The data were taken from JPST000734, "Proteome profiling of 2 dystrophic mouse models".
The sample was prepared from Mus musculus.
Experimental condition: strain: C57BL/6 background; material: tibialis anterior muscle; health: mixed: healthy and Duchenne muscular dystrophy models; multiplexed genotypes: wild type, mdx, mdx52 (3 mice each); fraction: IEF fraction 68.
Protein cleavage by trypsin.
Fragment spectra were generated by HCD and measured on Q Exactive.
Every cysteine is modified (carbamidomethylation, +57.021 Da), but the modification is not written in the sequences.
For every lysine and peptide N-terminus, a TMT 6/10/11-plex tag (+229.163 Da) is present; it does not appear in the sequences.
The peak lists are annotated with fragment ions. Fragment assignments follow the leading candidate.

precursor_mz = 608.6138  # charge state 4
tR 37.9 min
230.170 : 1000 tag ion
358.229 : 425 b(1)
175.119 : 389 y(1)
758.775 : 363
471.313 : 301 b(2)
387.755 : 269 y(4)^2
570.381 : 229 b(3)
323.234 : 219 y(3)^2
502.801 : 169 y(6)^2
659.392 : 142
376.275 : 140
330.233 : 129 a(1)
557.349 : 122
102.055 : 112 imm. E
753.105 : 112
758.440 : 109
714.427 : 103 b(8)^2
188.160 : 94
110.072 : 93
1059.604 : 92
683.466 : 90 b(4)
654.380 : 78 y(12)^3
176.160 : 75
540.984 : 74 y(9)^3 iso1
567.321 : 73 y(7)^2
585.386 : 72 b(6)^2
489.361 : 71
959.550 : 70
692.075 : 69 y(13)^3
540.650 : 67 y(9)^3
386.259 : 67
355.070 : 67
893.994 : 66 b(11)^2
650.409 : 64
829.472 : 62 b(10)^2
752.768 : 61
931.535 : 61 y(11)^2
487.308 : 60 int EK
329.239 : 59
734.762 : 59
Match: QIVLEKEETEELKR
Estimated confidence: near certain
Formula: C99[13C]12H190N23[15N]3O33
Precursor error: -1.7 ppm
Explained intensity: 69%
Bond coverage: 11 of 13
Source protein: X-ray repair cross-complementing protein 6 (Xrcc6, P23475)
Observed mass: 2430.426 Da
Stretches of unproven order: T9-E10, L12-K13